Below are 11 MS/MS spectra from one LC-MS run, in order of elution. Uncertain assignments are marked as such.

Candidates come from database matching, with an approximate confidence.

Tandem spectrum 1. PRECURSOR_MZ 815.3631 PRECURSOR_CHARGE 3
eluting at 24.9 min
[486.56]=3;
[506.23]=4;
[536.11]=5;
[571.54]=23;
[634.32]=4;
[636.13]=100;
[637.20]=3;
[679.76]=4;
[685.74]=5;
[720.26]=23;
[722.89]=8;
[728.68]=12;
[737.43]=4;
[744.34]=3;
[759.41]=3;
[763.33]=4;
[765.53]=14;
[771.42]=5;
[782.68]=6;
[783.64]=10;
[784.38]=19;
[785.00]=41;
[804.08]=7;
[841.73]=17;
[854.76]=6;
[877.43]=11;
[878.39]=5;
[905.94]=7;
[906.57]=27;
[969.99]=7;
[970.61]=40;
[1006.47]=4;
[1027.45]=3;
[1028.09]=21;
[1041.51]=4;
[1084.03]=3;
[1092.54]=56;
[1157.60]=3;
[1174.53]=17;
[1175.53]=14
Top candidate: [+229.1629]-TAM[+15.9949]STPHVAEPAENEQDEQD, 0.99
Modifications: a TMT 6/10/11-plex tag on the N-terminus and oxidation on M3
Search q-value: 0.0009
Fragment annotation: 506.23 (y4), 571.54 (b9++), 634.32 (y5), 636.13 (b10++), 720.26 (b12++), 737.43 (b5), 763.33 (y6), 784.38 (b13++), 841.73 (b14++), 854.76 (y15++), 877.43 (y7), 878.39 (y7 isotope), 905.94 (b15++), 969.99 (b16++), 1006.47 (y8), 1027.45 (b17++), 1174.53 (y10), 1175.53 (y10 isotope)

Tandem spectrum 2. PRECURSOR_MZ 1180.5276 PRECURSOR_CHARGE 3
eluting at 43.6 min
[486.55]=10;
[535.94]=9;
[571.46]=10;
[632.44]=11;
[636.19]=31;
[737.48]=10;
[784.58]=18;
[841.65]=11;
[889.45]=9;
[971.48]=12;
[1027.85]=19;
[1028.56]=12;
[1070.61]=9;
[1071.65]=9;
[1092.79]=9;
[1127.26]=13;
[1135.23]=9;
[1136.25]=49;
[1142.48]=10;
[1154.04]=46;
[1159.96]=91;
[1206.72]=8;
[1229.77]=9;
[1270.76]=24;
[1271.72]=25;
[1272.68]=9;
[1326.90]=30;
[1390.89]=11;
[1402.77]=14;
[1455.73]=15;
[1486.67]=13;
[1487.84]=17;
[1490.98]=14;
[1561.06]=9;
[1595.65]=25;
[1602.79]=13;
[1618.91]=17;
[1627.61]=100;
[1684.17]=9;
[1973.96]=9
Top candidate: [+229.1629]-TAM[+15.9949]STPHVAEPAENEQDEQD[-18.0106]ENGAEASADLR, 0.20; alternatively [+229.1629]-TAM[+15.9949]STPHVAEPAENEQDEQDE[-18.0106]NGAEASADLR, 0.10; alternatively [+229.1629]-TAM[+15.9949]STPHVAEPAENEQDE[-18.0106]QDENGAEASADLR, 0.05
Too few site-determining ions to place the modification firmly.
Fragment annotation, taking the likeliest candidate: 486.55 (b7++), 535.94 (b8++), 571.46 (b9++), 632.44 (y6), 636.19 (b4 or b10++), 737.48 (b5), 784.58 (b13++), 841.65 (b14++), 889.45 (y9), 971.48 (b7), 1027.85 (b17++), 1070.61 (b8), 1229.77 (y12), 1270.76 (b10), 1486.67 (y14)

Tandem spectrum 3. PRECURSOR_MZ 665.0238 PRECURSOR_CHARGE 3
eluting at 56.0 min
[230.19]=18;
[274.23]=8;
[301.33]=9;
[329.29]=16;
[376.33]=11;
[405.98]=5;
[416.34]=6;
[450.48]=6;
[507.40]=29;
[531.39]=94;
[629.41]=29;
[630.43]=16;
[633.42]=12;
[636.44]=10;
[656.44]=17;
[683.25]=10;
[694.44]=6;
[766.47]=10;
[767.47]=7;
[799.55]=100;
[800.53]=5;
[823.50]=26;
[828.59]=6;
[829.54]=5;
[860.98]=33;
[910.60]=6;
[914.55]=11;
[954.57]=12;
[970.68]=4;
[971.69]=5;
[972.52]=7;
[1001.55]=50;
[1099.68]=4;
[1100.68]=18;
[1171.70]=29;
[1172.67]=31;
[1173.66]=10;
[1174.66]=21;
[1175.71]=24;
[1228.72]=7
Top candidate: [+229.1629]-VILGSEAAQ[+0.9840]QHPEEVR, 0.50; alternatively [+229.1629]-VILGSEAAQQ[+0.9840]HPEEVR, 0.10
Too few site-determining ions to place the modification firmly.
Fragment annotation, taking the likeliest candidate: 274.23 (y2), 301.33 (a1), 329.29 (b1), 450.48 (b7++), 629.41 (y5), 630.43 (y5 isotope), 683.25 (b11++), 766.47 (y6), 828.59 (b6), 970.68 (b8), 1099.68 (b9)

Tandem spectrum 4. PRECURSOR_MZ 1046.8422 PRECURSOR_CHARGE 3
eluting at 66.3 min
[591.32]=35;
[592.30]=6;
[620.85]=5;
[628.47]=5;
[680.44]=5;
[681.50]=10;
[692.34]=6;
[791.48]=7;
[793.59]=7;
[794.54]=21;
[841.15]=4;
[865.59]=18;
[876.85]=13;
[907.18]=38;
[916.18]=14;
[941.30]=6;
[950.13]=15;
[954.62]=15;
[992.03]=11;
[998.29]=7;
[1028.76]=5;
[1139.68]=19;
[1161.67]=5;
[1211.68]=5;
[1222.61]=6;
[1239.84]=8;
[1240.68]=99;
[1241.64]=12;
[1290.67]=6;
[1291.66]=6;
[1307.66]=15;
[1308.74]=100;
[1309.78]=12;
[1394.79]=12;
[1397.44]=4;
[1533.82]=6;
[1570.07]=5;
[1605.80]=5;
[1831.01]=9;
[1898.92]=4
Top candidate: [+229.1629]-QQAAYYGQTPGPGGPQPPPTQQGQQ[+0.9840]QAQ, 0.20; alternatively [+229.1629]-QQAAYYGQTPGPGGPQPPPTQQGQ[+0.9840]QQAQ, 0.20; alternatively [+229.1629]-QQAAYYGQTPGPGGPQPPPTQQGQQQ[+0.9840]AQ, 0.10; alternatively [+229.1629]-QQAAYYGQTPGPGGPQPPPTQQGQQQAQ[+0.9840], 0.10
Too few site-determining ions to place the modification firmly.
Fragment annotation, taking the likeliest candidate: 628.47 (b4), 791.48 (b5), 794.54 (b14-H2O++), 907.18 (b16-H2O++), 916.18 (b16++), 954.62 (b6), 1139.68 (b8), 1211.68 (y11), 1222.61 (b9-H2O), 1240.68 (b9), 1241.64 (b9 isotope), 1290.67 (y12-H2O), 1308.74 (y12), 1394.79 (b11), 1397.44 (b25++), 1533.82 (y14), 1605.80 (b14), 1831.01 (b16), 1898.92 (y19)

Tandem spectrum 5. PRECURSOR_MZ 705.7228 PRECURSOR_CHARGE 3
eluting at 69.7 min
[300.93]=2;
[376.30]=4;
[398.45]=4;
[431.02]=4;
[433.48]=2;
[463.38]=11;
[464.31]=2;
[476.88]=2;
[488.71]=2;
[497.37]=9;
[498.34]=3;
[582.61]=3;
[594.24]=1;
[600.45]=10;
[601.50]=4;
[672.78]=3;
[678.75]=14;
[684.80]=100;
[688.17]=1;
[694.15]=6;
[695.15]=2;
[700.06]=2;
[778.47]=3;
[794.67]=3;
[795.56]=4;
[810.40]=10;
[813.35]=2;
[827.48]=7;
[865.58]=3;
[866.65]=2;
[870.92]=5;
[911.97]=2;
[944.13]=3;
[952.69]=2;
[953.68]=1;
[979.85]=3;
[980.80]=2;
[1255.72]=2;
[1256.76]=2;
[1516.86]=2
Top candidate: [+229.1629]-PAVPTVASSTDM[+15.9949]LHSK[+229.1629], 0.99
Modifications: a TMT 6/10/11-plex tag on the N-terminus, oxidation on M12 and a TMT 6/10/11-plex tag on K16
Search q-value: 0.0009
Fragment annotation: 300.93 (y3++), 376.30 (y1), 398.45 (b2), 431.02 (y5++), 433.48 (b7++), 463.38 (y2), 464.31 (y2 isotope), 497.37 (b3), 498.34 (b3 isotope), 582.61 (y8++), 600.45 (y3), 601.50 (y3 isotope), 794.67 (b6), 810.40 (y13++), 865.58 (b7), 952.69 (b8), 1255.72 (b11)

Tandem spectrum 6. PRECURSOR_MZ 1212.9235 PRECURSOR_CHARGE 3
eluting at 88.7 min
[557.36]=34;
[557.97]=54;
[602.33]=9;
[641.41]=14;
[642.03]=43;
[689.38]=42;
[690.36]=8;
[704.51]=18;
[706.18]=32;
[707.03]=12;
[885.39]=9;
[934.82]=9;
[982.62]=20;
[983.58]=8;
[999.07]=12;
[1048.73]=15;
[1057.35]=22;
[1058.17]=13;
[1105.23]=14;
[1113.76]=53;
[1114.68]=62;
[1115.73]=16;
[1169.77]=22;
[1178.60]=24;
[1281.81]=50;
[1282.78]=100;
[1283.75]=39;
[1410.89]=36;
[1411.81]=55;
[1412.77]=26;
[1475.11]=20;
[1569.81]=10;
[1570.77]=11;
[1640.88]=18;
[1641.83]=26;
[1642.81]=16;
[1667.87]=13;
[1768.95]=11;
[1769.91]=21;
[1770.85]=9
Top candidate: [+229.1629]-GEGESPPVN[+0.9840]GTDEAAGATGDAIEPAPPSQGAEAK[+229.1629], 0.80
Fragment annotation: 557.36 (y9++), 602.33 (b4), 641.41 (y11++), 689.38 (b5), 690.36 (b5 isotope), 704.51 (y5), 706.18 (y12++), 885.39 (b17++), 934.82 (y17++), 982.62 (b8), 983.58 (b8 isotope), 1048.73 (b21-H2O++), 1105.23 (b22-H2O++), 1113.76 (y9), 1169.77 (b23-H2O++), 1178.60 (b23++), 1281.81 (y11), 1410.89 (y12), 1475.11 (y29++), 1570.77 (b14), 1641.83 (b15), 1642.81 (b15 isotope), 1769.91 (b17), 1770.85 (b17 isotope)

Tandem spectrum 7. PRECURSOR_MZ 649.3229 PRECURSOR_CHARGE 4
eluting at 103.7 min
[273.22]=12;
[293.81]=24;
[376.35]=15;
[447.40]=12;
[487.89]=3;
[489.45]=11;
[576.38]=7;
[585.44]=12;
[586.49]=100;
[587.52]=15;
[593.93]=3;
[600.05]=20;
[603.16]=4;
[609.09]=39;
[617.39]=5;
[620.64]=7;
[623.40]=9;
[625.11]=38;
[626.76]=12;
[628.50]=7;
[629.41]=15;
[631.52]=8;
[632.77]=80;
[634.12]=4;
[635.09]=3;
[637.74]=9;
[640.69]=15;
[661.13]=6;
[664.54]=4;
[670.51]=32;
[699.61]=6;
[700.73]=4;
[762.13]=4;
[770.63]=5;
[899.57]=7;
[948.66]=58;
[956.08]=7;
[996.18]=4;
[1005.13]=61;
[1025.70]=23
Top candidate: no confident match

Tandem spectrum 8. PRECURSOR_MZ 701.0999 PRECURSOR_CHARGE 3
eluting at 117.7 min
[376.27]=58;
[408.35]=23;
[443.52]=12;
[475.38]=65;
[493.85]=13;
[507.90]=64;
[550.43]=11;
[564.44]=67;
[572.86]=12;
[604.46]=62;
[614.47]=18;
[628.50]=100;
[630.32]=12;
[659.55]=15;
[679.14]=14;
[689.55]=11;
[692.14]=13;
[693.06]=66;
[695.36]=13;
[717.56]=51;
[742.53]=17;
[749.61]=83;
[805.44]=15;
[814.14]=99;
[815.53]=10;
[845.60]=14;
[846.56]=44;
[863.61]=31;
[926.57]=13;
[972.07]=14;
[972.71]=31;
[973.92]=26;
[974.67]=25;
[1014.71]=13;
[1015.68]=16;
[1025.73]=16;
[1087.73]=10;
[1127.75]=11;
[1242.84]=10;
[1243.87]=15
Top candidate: [+229.1629]-K[+229.1629]VEAQLQELQ[+0.9840]VK[+229.1629], 0.99
Modifications: a TMT 6/10/11-plex tag on the N-terminus, a TMT 6/10/11-plex tag on K1, deamidation on Q10 and a TMT 6/10/11-plex tag on K12
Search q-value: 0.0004
Fragment annotation: 376.27 (y1), 408.35 (b3++), 475.38 (y2), 507.90 (b5++), 564.44 (b6++), 604.46 (y3), 628.50 (b7++), 693.06 (b8++), 695.36 (precursor-H2O+++), 717.56 (y4), 749.61 (b9++), 814.14 (b10++), 815.53 (b3), 846.56 (y5), 863.61 (b11++), 974.67 (y6), 1014.71 (b5), 1087.73 (y7), 1127.75 (b6)

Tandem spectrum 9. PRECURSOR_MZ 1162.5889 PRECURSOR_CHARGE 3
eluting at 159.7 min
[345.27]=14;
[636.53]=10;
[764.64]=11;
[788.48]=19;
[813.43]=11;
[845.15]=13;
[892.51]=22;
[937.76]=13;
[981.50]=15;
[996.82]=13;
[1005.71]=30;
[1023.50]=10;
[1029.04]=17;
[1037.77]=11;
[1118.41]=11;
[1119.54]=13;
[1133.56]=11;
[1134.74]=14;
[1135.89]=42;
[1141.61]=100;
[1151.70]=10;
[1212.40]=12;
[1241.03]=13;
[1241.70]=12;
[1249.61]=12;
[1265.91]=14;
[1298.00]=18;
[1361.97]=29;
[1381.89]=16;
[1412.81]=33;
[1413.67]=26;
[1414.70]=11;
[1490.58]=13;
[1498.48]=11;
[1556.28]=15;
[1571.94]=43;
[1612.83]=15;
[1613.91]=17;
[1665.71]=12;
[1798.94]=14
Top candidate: [+229.1629]-N[+0.9840]GK[+229.1629]PENNTM[+15.9949]NINASIYDEIQQEMK[+229.1629], 0.60; alternatively [+229.1629]-NGK[+229.1629]PENNTM[+15.9949]N[+0.9840]INASIYDEIQQEMK[+229.1629], 0.10; alternatively [+229.1629]-NGK[+229.1629]PENN[+0.9840]TM[+15.9949]NINASIYDEIQQEMK[+229.1629], 0.10; alternatively [+229.1629]-NGK[+229.1629]PEN[+0.9840]NTM[+15.9949]NINASIYDEIQQEMK[+229.1629], 0.10
Too few site-determining ions to place the modification firmly.
Fragment annotation, taking the likeliest candidate: 345.27 (b1), 636.53 (y3), 764.64 (y4), 788.48 (b10++), 845.15 (b11++), 892.51 (y5), 937.76 (b13++), 1005.71 (y6), 1037.77 (b15++), 1119.54 (b16++), 1134.74 (y7), 1241.03 (b18++), 1249.61 (y8), 1298.00 (b19++), 1361.97 (b20++), 1412.81 (y9), 1413.67 (y9 isotope), 1490.58 (b22++), 1612.83 (y11), 1613.91 (y11 isotope)

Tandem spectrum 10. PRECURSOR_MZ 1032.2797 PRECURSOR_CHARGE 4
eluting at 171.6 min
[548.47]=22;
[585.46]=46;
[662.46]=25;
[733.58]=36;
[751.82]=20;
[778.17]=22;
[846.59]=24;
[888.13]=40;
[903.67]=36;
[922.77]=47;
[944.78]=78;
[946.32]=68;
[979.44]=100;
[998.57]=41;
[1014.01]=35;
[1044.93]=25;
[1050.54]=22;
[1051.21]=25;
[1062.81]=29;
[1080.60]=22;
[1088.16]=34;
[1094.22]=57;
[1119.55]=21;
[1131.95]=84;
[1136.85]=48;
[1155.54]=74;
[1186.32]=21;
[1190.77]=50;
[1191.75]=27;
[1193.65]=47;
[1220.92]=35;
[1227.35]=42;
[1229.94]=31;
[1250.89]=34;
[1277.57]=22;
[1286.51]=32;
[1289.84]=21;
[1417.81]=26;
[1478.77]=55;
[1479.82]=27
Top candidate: [+229.1629]-EAGQRPVEEFELC[+57.0215]LPDGDVSIHGAVGASELANTAK[+229.1629] with an M+1 precursor, 0.80; alternatively [+229.1629]-EAGQ[+0.9840]RPVEEFELC[+57.0215]LPDGDVSIHGAVGASELANTAK[+229.1629], 0.05
The 1 Da shift has two readings: isotope or deamidation.
Fragment annotation, taking the likeliest candidate: 548.47 (y3), 662.46 (y4), 733.58 (y5), 751.82 (b11++), 778.17 (y14++), 846.59 (y6), 888.13 (b13++), 903.67 (b22+++), 922.77 (b23+++), 944.78 (b14++), 946.32 (b24+++), 979.44 (b25+++), 998.57 (b26+++), 1014.01 (y19++), 1050.54 (b16++), 1062.81 (y8), 1094.22 (b29+++), 1119.55 (y21++), 1131.95 (b30+++), 1136.85 (b18++), 1155.54 (b31+++), 1186.32 (b19++), 1190.77 (y10), 1191.75 (y10 isotope), 1193.65 (b32+++), 1227.35 (b33+++), 1229.94 (b20++), 1250.89 (b34+++), 1286.51 (b21++), 1289.84 (y11), 1417.81 (y13)

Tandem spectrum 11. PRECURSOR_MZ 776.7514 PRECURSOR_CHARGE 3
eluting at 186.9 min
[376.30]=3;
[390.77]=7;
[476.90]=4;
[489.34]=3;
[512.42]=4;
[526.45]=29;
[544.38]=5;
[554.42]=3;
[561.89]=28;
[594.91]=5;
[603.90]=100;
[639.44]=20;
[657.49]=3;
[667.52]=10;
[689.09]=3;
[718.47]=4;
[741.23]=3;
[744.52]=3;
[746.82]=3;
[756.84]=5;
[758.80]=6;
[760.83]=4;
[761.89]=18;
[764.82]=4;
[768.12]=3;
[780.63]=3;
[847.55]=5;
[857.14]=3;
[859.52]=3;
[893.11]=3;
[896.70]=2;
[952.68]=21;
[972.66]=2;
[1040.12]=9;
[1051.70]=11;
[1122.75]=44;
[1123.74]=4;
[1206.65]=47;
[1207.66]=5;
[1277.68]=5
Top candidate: [+229.1629]-PGGLLLGDVAPN[+0.9840]FEANTTVGR, 0.85
Modifications: a TMT 6/10/11-plex tag on the N-terminus and deamidation on N12
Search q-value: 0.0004
Fragment annotation: 526.45 (a4 or b9++), 554.42 (b4), 561.89 (b10++), 594.91 (y11-H2O++), 603.90 (y11++), 639.44 (y12++), 667.52 (b5), 689.09 (y13++), 718.47 (y7), 780.63 (b6), 847.55 (y8), 952.68 (b8), 1040.12 (b19-H2O++), 1051.70 (b9), 1122.75 (b10), 1123.74 (b10 isotope), 1206.65 (y11), 1207.66 (y11 isotope), 1277.68 (y12)

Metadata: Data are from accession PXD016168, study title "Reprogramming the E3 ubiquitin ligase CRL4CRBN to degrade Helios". Material from Homo sapiens was analysed. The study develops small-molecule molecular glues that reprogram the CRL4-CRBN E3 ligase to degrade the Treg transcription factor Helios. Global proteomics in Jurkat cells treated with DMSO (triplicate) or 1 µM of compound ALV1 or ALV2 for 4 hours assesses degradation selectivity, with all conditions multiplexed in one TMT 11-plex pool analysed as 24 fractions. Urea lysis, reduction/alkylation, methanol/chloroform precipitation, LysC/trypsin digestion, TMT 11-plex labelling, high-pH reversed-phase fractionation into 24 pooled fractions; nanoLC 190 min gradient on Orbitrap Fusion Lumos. Conditions of this sample: run type: fraction series; strain: Jurkat; material: cells; health: T-cell acute lymphoblastic leukemia cell line; time: 4 hours; tmt channels: vehicle (DMSO) x3, ALV1 1 µM, ALV2 1 µM; fraction: 21. Digestion enzyme: trypsin. The fragmentation method was CID, and the measurements were made on Orbitrap Fusion Lumos. Fragment m/z values are accurate only to about 0.5.